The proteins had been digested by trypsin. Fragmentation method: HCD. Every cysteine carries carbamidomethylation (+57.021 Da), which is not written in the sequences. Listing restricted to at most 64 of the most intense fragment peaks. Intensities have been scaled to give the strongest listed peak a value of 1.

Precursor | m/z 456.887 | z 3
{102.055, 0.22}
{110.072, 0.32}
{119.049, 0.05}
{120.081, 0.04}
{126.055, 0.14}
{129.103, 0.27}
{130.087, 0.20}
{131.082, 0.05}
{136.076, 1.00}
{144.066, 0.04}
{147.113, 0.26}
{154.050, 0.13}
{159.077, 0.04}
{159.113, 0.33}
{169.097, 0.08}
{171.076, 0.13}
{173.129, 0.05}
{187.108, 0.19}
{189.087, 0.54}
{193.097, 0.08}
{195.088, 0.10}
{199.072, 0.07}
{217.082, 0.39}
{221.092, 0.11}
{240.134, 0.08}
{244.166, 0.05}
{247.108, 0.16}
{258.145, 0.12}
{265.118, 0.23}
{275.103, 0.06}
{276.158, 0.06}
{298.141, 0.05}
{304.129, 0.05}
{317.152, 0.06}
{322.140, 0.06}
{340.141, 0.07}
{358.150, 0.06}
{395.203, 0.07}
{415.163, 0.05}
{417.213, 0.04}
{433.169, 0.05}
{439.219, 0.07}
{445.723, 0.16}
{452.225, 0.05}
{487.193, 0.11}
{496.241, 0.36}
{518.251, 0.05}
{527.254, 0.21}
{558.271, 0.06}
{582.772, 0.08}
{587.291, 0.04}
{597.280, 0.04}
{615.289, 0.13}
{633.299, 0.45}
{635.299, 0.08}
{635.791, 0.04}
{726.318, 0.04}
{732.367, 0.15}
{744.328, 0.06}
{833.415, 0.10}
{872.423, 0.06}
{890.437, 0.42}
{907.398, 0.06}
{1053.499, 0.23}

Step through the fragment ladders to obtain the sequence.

Taking the precursor at m/z 456.887 with its charge of 3+, we get a neutral mass of 1367.639 Da.

y series read C-terminus first; origin at water plus a proton (19.018):
y1 147.113: +128.095 = K
y2 276.158: +129.045 = E
y3 439.219: +163.061 = Y
y4 496.241: +57.022 = G
y5 633.299: +137.058 = H
y6 732.367: +99.068 = V
y7 833.415: +101.048 = T
y8 890.437: +57.022 = G
y9 1053.499: +163.062 = Y
From the final y ion to the whole peptide (MH+): 315.15 = an unread stretch

Sequence with mass gaps: [315.15 Da]YGTVHGYEK.

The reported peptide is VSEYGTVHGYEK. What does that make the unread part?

315.15: VSE, 315.143 by calculation
Peptide mass: 1367.636 Da (calculated).

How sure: 99%
Identified fragments: 147.113 is y1 +K | 276.158 is y2 +E | 439.219 is y3 +Y | 496.241 is y4 +G | 633.299 is y5 +H | 317.152 is y5²⁺ | 732.367 is y6 +V | 833.415 is y7 +T | 417.213 is y7²⁺ | 890.437 is y8 +G | 445.723 is y8²⁺ | 1053.499 is y9 +Y | 527.254 is y9²⁺ | 635.299 is y11²⁺ +SE | 187.108 is b2 +VS | 129.103 is y1-H2O | 130.087 is y1-NH3 | 258.145 is y2-H2O | 615.289 is y5-H2O | 872.423 is y8-H2O | 518.251 is y9-H2O²⁺ | 582.772 is y10-H2O²⁺ | 169.097 is b2-H2O | 298.141 is b3-H2O | 159.113 is a2 | 131.082 is internal GT-CO | 159.077 is internal GT | 189.087 is internal SE-CO | 193.097 is internal YG-CO | 195.088 is internal HG | 199.072 is internal SE-H2O | 217.082 is internal SE | 221.092 is internal YG | 304.129 is internal YGT-H2O | 322.140 is internal YGT | 358.150 is internal HGY | 395.203 is internal GTVH | 487.193 is internal HGYE | 102.055 is immonium E | 110.072 is immonium H | 136.076 is immonium Y